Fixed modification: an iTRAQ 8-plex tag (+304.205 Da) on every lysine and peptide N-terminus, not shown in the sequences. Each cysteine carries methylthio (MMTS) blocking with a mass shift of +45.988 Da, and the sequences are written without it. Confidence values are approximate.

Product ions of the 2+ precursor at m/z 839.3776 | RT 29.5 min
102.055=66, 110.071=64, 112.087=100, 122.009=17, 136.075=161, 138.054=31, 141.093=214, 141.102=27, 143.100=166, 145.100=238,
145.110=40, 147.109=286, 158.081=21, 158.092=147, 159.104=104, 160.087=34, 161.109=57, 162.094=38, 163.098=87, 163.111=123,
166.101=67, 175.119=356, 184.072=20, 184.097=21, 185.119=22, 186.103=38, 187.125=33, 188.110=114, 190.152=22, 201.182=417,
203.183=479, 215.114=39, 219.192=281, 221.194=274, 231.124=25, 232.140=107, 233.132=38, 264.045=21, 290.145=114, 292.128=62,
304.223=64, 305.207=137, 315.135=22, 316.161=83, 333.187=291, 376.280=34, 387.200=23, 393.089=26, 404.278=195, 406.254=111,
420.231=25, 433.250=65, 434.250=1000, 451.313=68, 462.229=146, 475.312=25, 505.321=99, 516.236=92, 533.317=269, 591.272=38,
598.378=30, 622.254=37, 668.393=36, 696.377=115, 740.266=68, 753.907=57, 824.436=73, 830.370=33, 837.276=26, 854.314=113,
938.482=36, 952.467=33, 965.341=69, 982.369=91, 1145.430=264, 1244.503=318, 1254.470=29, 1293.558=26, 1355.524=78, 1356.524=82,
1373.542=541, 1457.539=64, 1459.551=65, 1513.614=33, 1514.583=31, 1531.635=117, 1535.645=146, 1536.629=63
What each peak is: 175.119: y1 +R; 232.140: y2 +G; 333.187: y3 +T; 462.229: y4 +E; 591.272: y5 +E; 740.266: y6 +C; 854.314: y7 +N; 982.369: y8 +Q; 1145.430: y9 +Y; 1244.503: y10 +V; 434.250: b1 +E; 533.317: b2 +V; 696.377: b3 +Y; 824.436: b4 +Q; 938.482: b5 +N; 158.092: y1-NH3; 215.114: y2-NH3; 316.161: y3-NH3; 837.276: y7-NH3; 965.341: y8-NH3; 406.254: a1; 505.321: a2; 668.393: a3; 830.370: prec-H2O++; 264.045: internal-NC; 292.128: internal-YQ; 393.089: internal-NCE; 102.055: imm E; 112.087: imm R-NH3; 136.075: imm Y
Candidates:
  EVYQNCEETGR (high)
Explained intensity: 43%; Backbone bonds with an ion: 10 of 10; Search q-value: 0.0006; Source protein: Uncharacterized protein (T4D_3110, A0A0V1FSQ8); Location: 84-94; Neutral mass: 1676.741 Da; Order not shown by the fragments: none

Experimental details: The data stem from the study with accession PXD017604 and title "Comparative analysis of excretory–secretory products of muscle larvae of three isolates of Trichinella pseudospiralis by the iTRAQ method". The specimen is from Trichinella pseudospiralis. Sample conditions: material: excretory-secretory products of muscle larvae; time: muscle larva stage; isolates mixed: USA, Australia, Russia (2 channels each). The proteins were cleaved with trypsin. MS/MS acquired on Q Exactive.